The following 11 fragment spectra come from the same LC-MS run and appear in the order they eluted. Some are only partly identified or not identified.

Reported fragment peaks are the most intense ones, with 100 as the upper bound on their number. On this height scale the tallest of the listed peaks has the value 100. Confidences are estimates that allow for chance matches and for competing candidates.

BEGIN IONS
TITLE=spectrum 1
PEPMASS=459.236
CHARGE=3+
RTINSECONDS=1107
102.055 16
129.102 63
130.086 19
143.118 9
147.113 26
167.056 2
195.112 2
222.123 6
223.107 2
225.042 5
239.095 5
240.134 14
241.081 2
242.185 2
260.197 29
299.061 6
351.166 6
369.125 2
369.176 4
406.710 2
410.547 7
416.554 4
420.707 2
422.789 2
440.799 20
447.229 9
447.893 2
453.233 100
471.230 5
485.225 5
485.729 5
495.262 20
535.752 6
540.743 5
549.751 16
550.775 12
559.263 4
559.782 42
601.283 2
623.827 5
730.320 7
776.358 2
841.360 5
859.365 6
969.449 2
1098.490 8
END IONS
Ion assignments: none made
Proposed peptides: not identified
Precursor neutral mass: 1374.686 Da

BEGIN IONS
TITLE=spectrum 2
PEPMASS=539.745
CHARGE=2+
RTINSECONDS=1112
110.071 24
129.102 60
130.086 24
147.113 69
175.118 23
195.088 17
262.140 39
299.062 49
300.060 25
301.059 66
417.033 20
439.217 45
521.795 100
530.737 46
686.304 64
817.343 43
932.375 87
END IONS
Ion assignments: 147.113 y1 +K; 262.140 y2 +D; 686.304 b6; 817.343 b7 +M; 932.375 b8 +D; 129.102 y1-H2O; 130.086 y1-NH3; 530.737 precursor-H2O^2+
Proposed peptides:
1) RSPESEMDK, 80%
Precursor neutral mass: 1077.475 Da

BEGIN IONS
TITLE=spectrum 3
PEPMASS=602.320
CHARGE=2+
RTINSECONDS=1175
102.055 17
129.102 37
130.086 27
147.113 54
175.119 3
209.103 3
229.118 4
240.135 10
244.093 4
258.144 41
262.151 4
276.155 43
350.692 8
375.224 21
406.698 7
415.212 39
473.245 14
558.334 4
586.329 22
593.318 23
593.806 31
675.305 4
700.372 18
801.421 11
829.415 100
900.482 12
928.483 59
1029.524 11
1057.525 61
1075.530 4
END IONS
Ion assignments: 147.113 y1 +K; 276.155 y2 +E; 375.224 y3 +V; 473.245 b4; 586.329 b5 +L; 700.372 b6 +N; 350.692 b6^2+; 829.415 b7 +E; 415.212 b7^2+; 928.483 b8 +V; 1057.525 b9 +E; 129.102 y1-H2O; 130.086 y1-NH3; 258.144 y2-H2O; 1029.524 y9-H2O; 406.698 b7-NH3^2+; 558.334 a5; 801.421 a7; 900.482 a8; 593.318 precursor-H2O^2+; 593.806 precursor-NH3^2+; 229.118 internal EV; 244.093 internal NE; 102.055 imm E
Proposed peptides:
1) RSTQLNEVEK, 99%
Precursor neutral mass: 1202.625 Da | Stretches of unproven order: R1-Q4

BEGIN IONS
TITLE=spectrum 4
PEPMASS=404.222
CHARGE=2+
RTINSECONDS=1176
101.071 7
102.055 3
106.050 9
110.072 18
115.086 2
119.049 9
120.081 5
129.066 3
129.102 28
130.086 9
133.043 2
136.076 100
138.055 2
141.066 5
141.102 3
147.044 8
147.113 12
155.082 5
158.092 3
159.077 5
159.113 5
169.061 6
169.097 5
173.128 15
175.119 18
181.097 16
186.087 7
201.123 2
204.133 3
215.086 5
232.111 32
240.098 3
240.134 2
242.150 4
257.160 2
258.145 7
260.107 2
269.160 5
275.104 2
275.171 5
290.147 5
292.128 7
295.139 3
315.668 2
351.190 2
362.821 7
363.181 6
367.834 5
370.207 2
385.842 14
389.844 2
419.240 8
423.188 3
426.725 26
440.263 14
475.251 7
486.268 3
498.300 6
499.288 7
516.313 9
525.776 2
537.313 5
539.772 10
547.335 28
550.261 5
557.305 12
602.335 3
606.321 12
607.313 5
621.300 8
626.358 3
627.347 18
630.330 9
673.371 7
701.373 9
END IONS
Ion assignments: none made
Proposed peptides: no confident match
Precursor neutral mass: 806.429 Da

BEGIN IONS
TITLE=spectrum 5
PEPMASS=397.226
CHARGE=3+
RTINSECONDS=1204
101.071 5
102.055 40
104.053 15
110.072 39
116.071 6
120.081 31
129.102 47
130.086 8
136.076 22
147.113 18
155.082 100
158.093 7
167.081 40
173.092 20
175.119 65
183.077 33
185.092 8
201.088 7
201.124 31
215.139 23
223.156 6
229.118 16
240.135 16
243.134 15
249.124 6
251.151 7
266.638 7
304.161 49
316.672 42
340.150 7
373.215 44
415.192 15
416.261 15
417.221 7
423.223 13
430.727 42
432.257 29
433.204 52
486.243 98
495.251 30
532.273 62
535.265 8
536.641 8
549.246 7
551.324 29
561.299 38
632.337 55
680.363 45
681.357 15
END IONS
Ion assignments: 175.119 y1 +R; 173.092 b2 +TA; 632.337 b7; 158.093 y1-NH3; 155.082 b2-H2O
Proposed peptides:
1) TAASSTLLRNR, 30%
Precursor neutral mass: 1188.656 Da

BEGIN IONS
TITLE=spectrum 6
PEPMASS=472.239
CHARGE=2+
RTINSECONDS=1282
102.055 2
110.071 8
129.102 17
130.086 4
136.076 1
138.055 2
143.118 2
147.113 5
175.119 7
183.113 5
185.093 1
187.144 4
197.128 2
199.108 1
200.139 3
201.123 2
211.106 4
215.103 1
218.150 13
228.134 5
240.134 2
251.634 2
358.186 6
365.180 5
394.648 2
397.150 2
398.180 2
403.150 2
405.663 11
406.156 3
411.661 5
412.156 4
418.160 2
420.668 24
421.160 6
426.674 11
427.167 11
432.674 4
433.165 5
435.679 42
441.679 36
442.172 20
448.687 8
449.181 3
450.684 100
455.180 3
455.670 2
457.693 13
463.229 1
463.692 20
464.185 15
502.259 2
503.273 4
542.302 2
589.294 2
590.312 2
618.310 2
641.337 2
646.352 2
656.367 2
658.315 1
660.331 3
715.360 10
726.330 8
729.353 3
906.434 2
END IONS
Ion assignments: 147.113 y1 +K; 218.150 y2 +A; 590.312 y5 +KED; 726.330 b6; 129.102 y1-H2O; 130.086 y1-NH3; 200.139 y2-H2O; 201.123 y2-NH3; 197.128 a2; 463.229 precursor-H2O^2+; 102.055 imm E
Proposed peptides:
1) (pyro)-QLEKEDAK, 40%
Precursor neutral mass: 942.463 Da

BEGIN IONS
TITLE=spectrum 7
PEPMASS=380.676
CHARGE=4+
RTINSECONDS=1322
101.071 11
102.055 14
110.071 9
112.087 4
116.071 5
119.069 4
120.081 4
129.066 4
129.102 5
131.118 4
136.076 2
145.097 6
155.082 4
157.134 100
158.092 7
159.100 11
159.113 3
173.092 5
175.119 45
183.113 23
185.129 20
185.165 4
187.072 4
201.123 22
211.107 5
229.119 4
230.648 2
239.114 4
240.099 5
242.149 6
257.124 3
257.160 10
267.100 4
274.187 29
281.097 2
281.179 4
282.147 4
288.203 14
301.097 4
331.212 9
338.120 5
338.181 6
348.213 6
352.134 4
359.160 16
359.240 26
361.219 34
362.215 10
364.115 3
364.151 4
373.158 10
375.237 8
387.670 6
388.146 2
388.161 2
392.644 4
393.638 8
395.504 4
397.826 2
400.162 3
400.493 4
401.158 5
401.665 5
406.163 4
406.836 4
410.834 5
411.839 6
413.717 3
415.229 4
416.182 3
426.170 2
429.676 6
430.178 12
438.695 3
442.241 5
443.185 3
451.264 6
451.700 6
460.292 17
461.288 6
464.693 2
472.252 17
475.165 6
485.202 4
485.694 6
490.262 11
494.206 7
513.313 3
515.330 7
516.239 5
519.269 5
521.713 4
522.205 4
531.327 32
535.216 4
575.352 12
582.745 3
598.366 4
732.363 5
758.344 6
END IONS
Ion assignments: none made
Proposed peptides: unknown
Precursor neutral mass: 1518.675 Da

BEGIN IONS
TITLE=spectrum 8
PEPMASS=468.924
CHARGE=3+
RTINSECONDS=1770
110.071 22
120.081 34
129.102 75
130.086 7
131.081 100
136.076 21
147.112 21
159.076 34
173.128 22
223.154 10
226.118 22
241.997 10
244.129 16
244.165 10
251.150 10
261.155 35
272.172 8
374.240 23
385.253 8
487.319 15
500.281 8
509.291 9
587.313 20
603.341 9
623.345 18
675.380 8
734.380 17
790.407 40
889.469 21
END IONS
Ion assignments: 261.155 y2 +KN; 131.081 y2^2+; 374.240 y3 +L; 487.319 y4 +L; 244.165 y4^2+; 244.129 y2-NH3; 110.071 imm H; 120.081 imm F
Proposed peptides:
1) HGRFC(cam)FLLLKN, 60%
Precursor neutral mass: 1403.750 Da
Likely also present: SDFSDLPR (2+), giving 272.172 y2; 385.253 y3; 500.281 y4; 587.313 y5; 734.380 y6

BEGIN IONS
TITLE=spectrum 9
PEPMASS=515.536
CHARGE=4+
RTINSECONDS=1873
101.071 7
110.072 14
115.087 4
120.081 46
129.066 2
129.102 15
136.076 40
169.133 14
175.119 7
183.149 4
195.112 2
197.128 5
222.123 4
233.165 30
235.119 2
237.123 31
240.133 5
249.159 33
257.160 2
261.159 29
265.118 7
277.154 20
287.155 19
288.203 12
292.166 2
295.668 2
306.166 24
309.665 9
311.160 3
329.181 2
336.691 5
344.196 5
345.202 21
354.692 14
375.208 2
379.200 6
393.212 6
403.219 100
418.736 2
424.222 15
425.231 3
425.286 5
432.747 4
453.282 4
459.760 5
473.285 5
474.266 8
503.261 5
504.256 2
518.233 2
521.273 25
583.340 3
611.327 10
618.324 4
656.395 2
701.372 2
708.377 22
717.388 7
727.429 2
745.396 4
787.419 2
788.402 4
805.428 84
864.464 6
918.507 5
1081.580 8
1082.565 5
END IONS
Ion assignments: 175.119 y1 +R; 288.203 y2 +L; 474.266 y4 +GE; 611.327 y5 +H; 306.166 y5^2+; 708.377 y6 +P; 354.692 y6^2+; 805.428 y7 +P; 403.219 y7^2+; 918.507 y8 +I; 459.760 y8^2+; 1081.580 y9 +Y; 265.118 b2 +TY; 393.212 b3 +K; 521.273 b4 +Q; 618.324 b5 +P; 309.665 b5^2+; 717.388 b6 +V; 864.464 b7 +F; 787.419 y7-H2O; 788.402 y7-NH3; 503.261 b4-H2O; 424.222 b7-NH3^2+; 237.123 a2; 169.133 internal PV-CO; 195.112 internal PP; 197.128 internal PV; 233.165 internal FI-CO; 235.119 internal PH; 249.159 internal IY-CO; 257.160 internal KQ; 261.159 internal FI; 277.154 internal IY; 292.166 internal YK; 344.196 internal PVF; 453.282 internal KQPV; 518.233 internal PPHGE; 101.071 imm Q; 110.072 imm H; 120.081 imm F; 136.076 imm Y
Proposed peptides:
1) TYKQPVFIYIPPHGELR selected as M+1, 90%
Precursor neutral mass: 2058.115 Da (M+1 peak) | Stretches of unproven order: T1-Y2, G14-E15

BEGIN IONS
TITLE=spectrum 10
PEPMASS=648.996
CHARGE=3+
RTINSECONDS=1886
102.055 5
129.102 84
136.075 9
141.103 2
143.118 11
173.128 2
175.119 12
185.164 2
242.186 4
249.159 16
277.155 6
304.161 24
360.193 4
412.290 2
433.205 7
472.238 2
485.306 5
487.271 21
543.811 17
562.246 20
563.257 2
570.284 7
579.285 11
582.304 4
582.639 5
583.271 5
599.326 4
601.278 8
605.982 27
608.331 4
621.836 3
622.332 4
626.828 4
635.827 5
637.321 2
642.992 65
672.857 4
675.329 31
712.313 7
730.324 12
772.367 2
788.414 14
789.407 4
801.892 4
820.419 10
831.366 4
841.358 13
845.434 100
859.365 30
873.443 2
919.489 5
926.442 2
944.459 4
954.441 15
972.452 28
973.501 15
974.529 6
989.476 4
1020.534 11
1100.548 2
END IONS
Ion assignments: none made
Proposed peptides: not identified
Precursor neutral mass: 1943.966 Da

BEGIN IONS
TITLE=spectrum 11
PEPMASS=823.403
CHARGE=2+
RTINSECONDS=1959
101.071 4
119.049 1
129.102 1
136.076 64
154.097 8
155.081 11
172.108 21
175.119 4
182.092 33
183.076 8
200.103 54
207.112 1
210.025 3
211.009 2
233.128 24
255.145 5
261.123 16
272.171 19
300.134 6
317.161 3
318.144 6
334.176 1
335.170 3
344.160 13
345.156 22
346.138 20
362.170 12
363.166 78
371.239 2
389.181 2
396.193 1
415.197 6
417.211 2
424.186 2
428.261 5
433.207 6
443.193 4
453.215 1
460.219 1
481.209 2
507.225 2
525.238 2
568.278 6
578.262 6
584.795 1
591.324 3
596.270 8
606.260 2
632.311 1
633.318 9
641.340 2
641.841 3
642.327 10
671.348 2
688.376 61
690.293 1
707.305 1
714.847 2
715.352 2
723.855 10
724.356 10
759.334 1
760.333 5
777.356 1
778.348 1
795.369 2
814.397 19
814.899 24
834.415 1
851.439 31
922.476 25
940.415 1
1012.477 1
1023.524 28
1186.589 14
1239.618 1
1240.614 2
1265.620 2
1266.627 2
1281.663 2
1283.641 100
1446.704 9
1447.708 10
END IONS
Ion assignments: 175.119 y1 +R; 272.171 y2 +P; 371.239 y3 +V; 428.261 y4 +G; 591.324 y5 +Y; 688.376 y6 +P; 851.439 y7 +Y; 922.476 y8 +A; 1023.524 y9 +T; 1186.589 y10 +Y; 1283.641 y11 +P; 642.327 y11^2+; 1446.704 y12 +Y; 723.855 y12^2+; 200.103 b2 +QA; 363.166 b3 +Y; 460.219 b4 +P; 795.369 b7 +YTA; 255.145 y2-NH3; 671.348 y6-NH3; 834.415 y7-NH3; 584.795 y10-H2O^2+; 1265.620 y11-H2O; 633.318 y11-H2O^2+; 714.847 y12-H2O^2+; 182.092 b2-H2O; 183.076 b2-NH3; 345.156 b3-H2O; 346.138 b3-NH3; 443.193 b4-NH3; 606.260 b5-NH3; 707.305 b6-NH3; 777.356 b7-H2O; 940.415 b8-H2O; 101.071 a1; 172.108 a2; 335.170 a3; 814.397 precursor-H2O^2+; 233.128 internal YP-CO; 261.123 internal YP; 318.144 internal PYG; 344.160 internal PYT-H2O; 362.170 internal PYT; 417.211 internal PYGV; 424.186 internal YPY; 433.207 internal PYTA; 481.209 internal YPYG; 596.270 internal PYTAY; 136.076 imm Y; 715.352 y12-H2O^2+ M+1; 724.356 y12^2+ M+1; 814.899 precursor-H2O^2+ M+1; 1266.627 y11-H2O M+1; 1447.708 y12 M+1
Proposed peptides:
1) QAYPYTAYPYGVPR, 99%
Precursor neutral mass: 1644.791 Da | Stretches of unproven order: Q1-A2

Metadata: Organism: Toxoplasma gondii RH. The study sought to identify conoid-associated proteins in Toxoplasma gondii tachyzoites by proximity biotinylation (BioID). Three apical bait proteins (SAS6L, RNG2, MORN3) were fused to the biotin ligase BirA*, and streptavidin-enriched proteins were compared with those from the untagged parental line by label-free spectral counting. About 2 billion tachyzoites given 150 µM biotin for 24 h, lysed in RIPA, streptavidin magnetic bead enrichment, on-bead trypsin digestion, C18 desalting; nano-UPLC C18 30-min gradient, Q Exactive DDA top-20 HCD, positive mode. Experimental condition: strain: RH Δku80 TATi; material: tachyzoites; treatment: biotin; dose: 150 µM; time: 24 h; medium: ED1 medium in human foreskin fibroblasts; extract: streptavidin pulldown. Protein cleavage by trypsin. Mass spectrometer: Q Exactive.